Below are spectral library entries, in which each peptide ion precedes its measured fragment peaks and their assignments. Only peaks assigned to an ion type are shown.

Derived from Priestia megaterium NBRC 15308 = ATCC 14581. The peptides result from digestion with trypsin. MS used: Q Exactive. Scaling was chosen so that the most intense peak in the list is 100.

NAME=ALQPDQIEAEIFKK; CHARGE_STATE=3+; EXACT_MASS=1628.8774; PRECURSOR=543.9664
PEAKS
120.081,23 = immonium F
129.102,100 = y1-H2O
130.086,18 = y1-NH3
147.113,24 = y1
157.133,93 = a2
185.129,21 = b2
257.196,9 = y2-H2O
275.208,8 = y2
312.120,5 = internal EAE-H2O
314.170,7 = internal IEA
330.128,8 = internal EAE
341.145,35 = internal QPD
422.275,14 = y3
443.210,5 = internal IEAE
535.357,9 = y4
735.433,7 = y6
846.469,5 = y7-H2O
864.483,19 = y7
977.576,6 = y8
1087.605,17 = y9-H2O
Assignment confidence: almost certain

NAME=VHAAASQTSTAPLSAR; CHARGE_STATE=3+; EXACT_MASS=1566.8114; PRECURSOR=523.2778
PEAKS
110.071,11 = immonium H
115.087,3 = internal AA-CO
143.081,6 = internal AA
158.092,5 = y1-NH3
175.119,16 = y1
183.149,10 = internal PL-CO
198.087,3 = internal SQ-H2O
209.104,5 = internal HA
209.140,5 = a2
211.144,5 = internal PL
216.098,3 = internal SQ
237.134,31 = b2
298.176,5 = internal PLS
308.171,14 = b3
316.161,4 = y3-NH3
333.189,12 = y3
379.209,6 = b4
422.250,4 = a5
446.271,11 = y4
450.246,20 = b5
519.267,11 = b6-H2O
526.301,7 = y5-NH3
537.279,7 = b6
543.325,100 = y5
614.361,16 = y6
647.324,12 = b7-H2O
665.335,11 = b7
715.409,18 = y7
748.376,4 = b8-H2O
802.441,9 = y8
903.491,5 = y9
Assignment confidence: almost certain

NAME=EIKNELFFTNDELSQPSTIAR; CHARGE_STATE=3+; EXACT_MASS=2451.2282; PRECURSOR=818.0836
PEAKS
175.119,14 = y1
215.139,7 = a2
216.098,4 = internal TN
221.128,2 = internal FT-CO
229.129,4 = y2-NH3
230.077,2 = internal ND
244.093,3 = internal NE
245.076,4 = internal DE
246.156,4 = y2
249.124,3 = internal FT
268.129,4 = internal PST-H2O
286.139,2 = internal PST
322.689,2 = y6++
331.125,4 = internal TND
353.218,2 = b3-H2O
357.176,4 = internal NEL
359.118,5 = internal NDE
377.714,2 = y7-H2O++
460.286,4 = y4
467.263,2 = b4-H2O
478.196,4 = internal FTND
485.273,2 = b4
547.320,6 = y5
626.364,5 = y6-H2O
627.352,4 = y6-NH3
644.372,100 = y6
754.414,3 = y7-H2O
755.406,8 = y7-NH3
772.431,12 = y7
856.446,2 = b7-H2O
859.462,49 = y8
972.544,16 = y9
1083.579,2 = y10-H2O
1101.588,5 = y10
Assignment confidence: almost certain